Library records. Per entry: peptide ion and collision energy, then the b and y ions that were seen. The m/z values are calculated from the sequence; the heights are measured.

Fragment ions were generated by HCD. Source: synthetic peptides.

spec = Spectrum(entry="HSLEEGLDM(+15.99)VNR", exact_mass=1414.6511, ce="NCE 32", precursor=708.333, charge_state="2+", mz_array=[175.12, 225.10, 289.16, 338.18, 388.23, 467.22, 535.27, 596.27, 650.29, 653.29, 763.38, 766.37, 820.40, 881.40, 949.44, 1028.44, 1078.48, 1191.57, 1278.60], intensity_array=[10.0, 100.0, 5.0, 13.0, 4.0, 18.0, 20.0, 12.0, 8.0, 2.0, 3.0, 4.0, 21.0, 10.0, 18.0, 2.0, 21.0, 34.0, 33.0], annotation=["y(1)", "b(2)", "y(2)", "b(3)", "y(3)", "b(4)", "y(4)", "b(5)", "y(5)", "b(6)", "y(6)", "b(7)", "y(7)", "b(8)", "y(8)", "b(9)", "y(9)", "y(10)", "y(11)"])

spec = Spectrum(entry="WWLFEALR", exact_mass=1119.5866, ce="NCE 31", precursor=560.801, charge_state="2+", mz_array=[175.12, 288.20, 318.18, 359.24, 373.17, 486.25, 488.28, 635.35, 748.44, 934.51], intensity_array=[9.0, 4.0, 1.0, 15.0, 28.0, 4.0, 16.0, 49.0, 100.0, 23.0], annotation=["y(1)", "y(2)", "y(5)++", "y(3)", "b(2)", "b(3)", "y(4)", "y(5)", "y(6)", "y(7)"])

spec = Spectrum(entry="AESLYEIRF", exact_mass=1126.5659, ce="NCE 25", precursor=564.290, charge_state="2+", mz_array=[166.09, 201.09, 288.12, 322.19, 364.19, 401.20, 420.73, 435.27, 464.25, 481.75, 528.77, 564.31, 693.31, 727.38, 840.46, 927.49, 962.49, 1056.54], intensity_array=[3.0, 52.0, 25.0, 10.0, 7.0, 6.0, 2.0, 16.0, 5.0, 3.0, 2.0, 42.0, 2.0, 96.0, 23.0, 100.0, 3.0, 2.0], annotation=["y(1)", "b(2)", "b(3)", "y(2)", "y(5)++", "b(4)", "y(6)++", "y(3)", "y(7)++", "b(8)++", "y(8)++", "y(4)", "b(6)", "y(5)", "y(6)", "y(7)", "b(8)", "y(8)"])

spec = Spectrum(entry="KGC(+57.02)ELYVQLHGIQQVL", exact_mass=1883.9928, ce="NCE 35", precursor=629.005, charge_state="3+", mz_array=[132.10, 186.12, 231.17, 346.15, 425.71, 475.20, 546.28, 588.28, 614.81, 643.32, 649.37, 699.86, 751.34, 763.89, 827.92, 850.41, 877.46, 978.47, 1091.56, 1228.61, 1398.72], intensity_array=[40.0, 4.0, 17.0, 2.0, 3.0, 10.0, 3.0, 29.0, 24.0, 89.0, 3.0, 65.0, 28.0, 100.0, 53.0, 15.0, 5.0, 9.0, 18.0, 4.0, 4.0], annotation=["y(1)", "b(2)", "y(2)", "b(3)", "b(7)++", "b(4)", "b(9)++", "b(5)", "b(10)++", "b(11)++", "y(11)++", "b(12)++", "b(6)", "b(13)++", "b(14)++", "b(7)", "b(15)++", "b(8)", "b(9)", "b(10)", "b(12)"])

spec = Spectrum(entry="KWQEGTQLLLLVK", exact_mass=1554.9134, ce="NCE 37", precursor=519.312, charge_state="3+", mz_array=[147.11, 158.09, 246.18, 315.18, 359.27, 365.68, 443.24, 472.35, 572.28, 585.43, 629.30, 698.52, 730.35, 826.58, 858.41, 971.49], intensity_array=[73.7, 3.8, 68.8, 12.5, 56.2, 20.0, 26.2, 80.0, 16.2, 100.0, 22.5, 72.5, 17.5, 17.5, 32.5, 12.5], annotation=["y(1)", "b(2)++", "y(2)", "b(2)", "y(3)", "b(6)++", "b(3)", "y(4)", "b(4)", "y(5)", "b(5)", "y(6)", "b(6)", "y(7)", "b(7)", "b(8)"])

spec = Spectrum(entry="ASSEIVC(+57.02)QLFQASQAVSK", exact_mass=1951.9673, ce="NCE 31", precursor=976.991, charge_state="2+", mz_array=[147.11, 159.08, 234.14, 246.11, 333.21, 375.15, 404.25, 488.24, 532.31, 587.30, 619.34, 690.38, 747.33, 818.44, 875.39, 965.51, 988.48, 1078.59, 1135.55, 1206.65, 1263.60, 1366.68, 1465.75, 1578.83], intensity_array=[25.0, 14.0, 89.0, 8.0, 32.0, 87.0, 44.0, 53.0, 22.0, 29.0, 69.0, 68.0, 9.0, 50.0, 15.0, 99.0, 15.0, 54.0, 5.0, 40.0, 4.0, 100.0, 63.0, 8.0], annotation=["y(1)", "b(2)", "y(2)", "b(3)", "y(3)", "b(4)", "y(4)", "b(5)", "y(5)", "b(6)", "y(6)", "y(7)", "b(7)", "y(8)", "b(8)", "y(9)", "b(9)", "y(10)", "b(10)", "y(11)", "b(11)", "y(12)", "y(13)", "y(14)"])

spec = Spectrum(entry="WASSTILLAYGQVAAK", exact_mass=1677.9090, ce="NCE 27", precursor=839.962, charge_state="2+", mz_array=[147.11, 218.15, 258.12, 289.19, 345.16, 388.26, 432.19, 533.24, 573.34, 646.32, 736.40, 759.40, 807.44, 872.49, 920.52, 943.52, 1033.60, 1146.69, 1247.74, 1334.77, 1421.80, 1492.84], intensity_array=[11.0, 7.0, 30.0, 12.0, 15.0, 7.0, 2.0, 7.0, 40.0, 13.0, 55.0, 13.0, 100.0, 4.0, 84.0, 3.0, 98.0, 35.0, 24.0, 16.0, 41.0, 7.0], annotation=["y(1)", "y(2)", "b(2)", "y(3)", "b(3)", "y(4)", "b(4)", "b(5)", "y(6)", "b(6)", "y(7)", "b(7)", "y(8)", "b(8)", "y(9)", "b(9)", "y(10)", "y(11)", "y(12)", "y(13)", "y(14)", "y(15)"])

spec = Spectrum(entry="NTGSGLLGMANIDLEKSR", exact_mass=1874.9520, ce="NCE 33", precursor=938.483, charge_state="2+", mz_array=[175.12, 216.10, 262.15, 273.12, 360.15, 390.25, 417.17, 519.29, 530.26, 617.32, 632.37, 643.34, 673.86, 700.36, 730.40, 747.40, 758.91, 802.43, 830.94, 860.48, 881.46, 902.44, 974.53, 1045.56, 1176.60, 1233.63, 1346.71, 1459.79, 1516.82, 1603.85, 1660.87], intensity_array=[6.0, 18.0, 7.0, 4.0, 3.0, 13.0, 6.0, 8.0, 10.0, 6.0, 27.0, 3.0, 8.0, 2.0, 5.0, 16.0, 3.0, 3.0, 6.0, 9.0, 5.0, 1.0, 20.0, 38.0, 19.0, 100.0, 41.0, 5.0, 6.0, 2.0, 3.0], annotation=["y(1)", "b(2)", "y(2)", "b(3)", "b(4)", "y(3)", "b(5)", "y(4)", "b(6)", "y(11)++", "y(5)", "b(7)", "y(12)++", "b(8)", "y(13)++", "y(6)", "y(14)++", "y(15)++", "y(16)++", "y(7)", "y(17)++", "b(10)", "y(8)", "y(9)", "y(10)", "y(11)", "y(12)", "y(13)", "y(14)", "y(15)", "y(16)"])

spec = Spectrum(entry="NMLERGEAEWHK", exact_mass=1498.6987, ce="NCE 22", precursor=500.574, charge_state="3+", mz_array=[147.11, 246.09, 335.67, 359.17, 470.25, 506.75, 571.27, 599.29, 627.81, 670.33, 677.30, 693.34], intensity_array=[1.0, 13.0, 2.0, 3.0, 2.0, 3.0, 21.0, 1.0, 100.0, 2.0, 1.0, 10.0], annotation=["y(1)", "b(2)", "y(5)++", "b(3)", "y(3)", "y(8)++", "y(9)++", "y(4)", "y(10)++", "y(5)", "b(11)++", "y(11)++"])

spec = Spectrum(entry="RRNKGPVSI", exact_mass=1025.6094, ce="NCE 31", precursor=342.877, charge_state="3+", mz_array=[132.10, 157.11, 214.13, 219.13, 278.18, 306.69, 313.21, 355.21, 404.75, 427.25, 448.26, 612.37, 709.42], intensity_array=[100.0, 5.1, 5.1, 68.4, 7.6, 34.2, 7.6, 50.6, 59.5, 16.5, 46.8, 5.1, 13.9], annotation=["y(1)", "b(2)++", "b(3)++", "y(2)", "b(4)++", "b(5)++", "b(2)", "b(6)++", "b(7)++", "b(3)", "b(8)++", "b(5)", "b(6)"])

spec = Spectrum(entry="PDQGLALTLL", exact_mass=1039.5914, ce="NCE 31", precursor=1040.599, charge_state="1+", mz_array=[213.09, 341.15, 398.17, 511.25, 582.29, 695.37, 796.42, 909.50], intensity_array=[30.0, 79.0, 52.0, 75.0, 100.0, 45.0, 36.0, 13.0], annotation=["b(2)", "b(3)", "b(4)", "b(5)", "b(6)", "b(7)", "b(8)", "b(9)"])

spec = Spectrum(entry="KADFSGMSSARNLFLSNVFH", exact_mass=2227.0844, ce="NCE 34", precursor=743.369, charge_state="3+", mz_array=[156.08, 200.14, 303.15, 315.17, 402.21, 462.23, 516.26, 549.27, 603.29, 606.29, 626.79, 683.33, 716.37, 746.39, 756.87, 813.41, 824.36, 840.42, 856.92, 863.44, 883.94, 913.95, 957.47, 963.48, 1014.98, 1037.01, 1050.50, 1090.57, 1365.66, 1512.73], intensity_array=[100.0, 5.0, 37.0, 9.0, 5.0, 3.0, 3.0, 2.0, 4.0, 1.0, 1.0, 6.0, 2.0, 1.0, 11.0, 7.0, 1.0, 4.0, 7.0, 2.0, 7.0, 21.0, 5.0, 6.0, 6.0, 2.0, 5.0, 1.0, 2.0, 1.0], annotation=["y(1)", "b(2)", "y(2)", "b(3)", "y(3)", "b(4)", "y(4)", "b(5)", "y(5)", "b(6)", "b(12)++", "b(13)++", "y(6)", "y(13)++", "b(14)++", "b(15)++", "b(8)", "y(15)++", "b(16)++", "y(7)", "y(16)++", "b(17)++", "y(17)++", "b(18)++", "y(18)++", "b(19)++", "y(19)++", "y(9)", "b(13)", "b(14)"])

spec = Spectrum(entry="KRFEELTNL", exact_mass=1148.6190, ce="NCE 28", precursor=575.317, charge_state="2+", mz_array=[132.10, 246.14, 347.19, 402.22, 452.75, 509.77, 561.31, 690.36, 803.44, 904.49, 1018.53], intensity_array=[17.0, 81.0, 22.0, 21.0, 33.0, 91.0, 16.0, 42.0, 85.0, 100.0, 43.0], annotation=["y(1)", "y(2)", "y(3)", "b(6)++", "b(7)++", "b(8)++", "b(4)", "b(5)", "b(6)", "b(7)", "b(8)"])